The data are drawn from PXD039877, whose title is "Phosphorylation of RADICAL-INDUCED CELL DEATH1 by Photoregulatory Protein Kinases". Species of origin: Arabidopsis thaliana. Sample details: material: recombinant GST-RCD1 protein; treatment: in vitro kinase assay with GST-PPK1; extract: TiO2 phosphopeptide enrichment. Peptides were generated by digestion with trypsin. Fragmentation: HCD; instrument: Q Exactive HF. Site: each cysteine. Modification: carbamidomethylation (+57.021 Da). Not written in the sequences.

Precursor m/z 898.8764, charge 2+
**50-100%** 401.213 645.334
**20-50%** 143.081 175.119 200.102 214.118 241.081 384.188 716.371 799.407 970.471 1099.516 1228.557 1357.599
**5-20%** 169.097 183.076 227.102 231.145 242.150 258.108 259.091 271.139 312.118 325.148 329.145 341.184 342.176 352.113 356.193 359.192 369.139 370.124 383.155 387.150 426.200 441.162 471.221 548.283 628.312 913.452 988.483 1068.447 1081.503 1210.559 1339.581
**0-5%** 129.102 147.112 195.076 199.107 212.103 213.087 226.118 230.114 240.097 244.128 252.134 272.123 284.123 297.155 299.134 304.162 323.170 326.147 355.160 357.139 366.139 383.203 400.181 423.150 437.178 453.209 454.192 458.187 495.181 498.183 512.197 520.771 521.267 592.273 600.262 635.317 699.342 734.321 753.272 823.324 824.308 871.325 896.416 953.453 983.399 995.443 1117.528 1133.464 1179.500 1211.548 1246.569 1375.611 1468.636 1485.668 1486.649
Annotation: y1 (175.119) | y2 (304.162) | y3 (401.213) | y4 (548.283) | y5 (645.334) | y6 (716.371) | y9 (1068.447) | b2 (143.081) | b3 (214.118) | b4 (342.176) | b5 (471.221) | b6 (600.262) | y3-H2O (383.203) | y3-NH3 (384.188) | y5-NH3 (628.312) | y6-NH3 (699.342) | y7-H3PO4 (799.407) | y8-H3PO4 (913.452) | y9-H3PO4 (970.471) | y10-H3PO4 (1099.516) | y11-H3PO4 (1228.557) | y12-H3PO4 (1357.599) | y13-H3PO4 (1485.668) | b4-NH3 (325.148) | b5-H2O (453.209) | b5-NH3 (454.192) | b10-H3PO4 (983.399) | internal AP (169.097) | internal PE-CO (199.107) | internal AQ (200.102) | internal PE (227.102) | internal QE-CO (230.114) | internal QE-H2O (240.097) | internal EE-H2O (241.081) | internal QE (258.108) | internal EE (259.091) | internal AAQ (271.139) | internal AQE (329.145) | internal QEE-H2O (369.139) | internal QEE (387.150) | internal AAQE (400.181) | internal AQEE (458.187)
Peptide: AAAQEEEGNT[Phospho]APFPER
Confidence in the match: 0.99
Lower-ranked matches: n/a
Modifications: phosphorylation on T10
Molecular formula: C72H110N21O31P
Calculated mass: 1795.7414 Da
Matched intensity: 72%
Cleavages seen: 12 of 15
Observed mass: 1795.738 Da
Order not shown by the fragments: G8-T10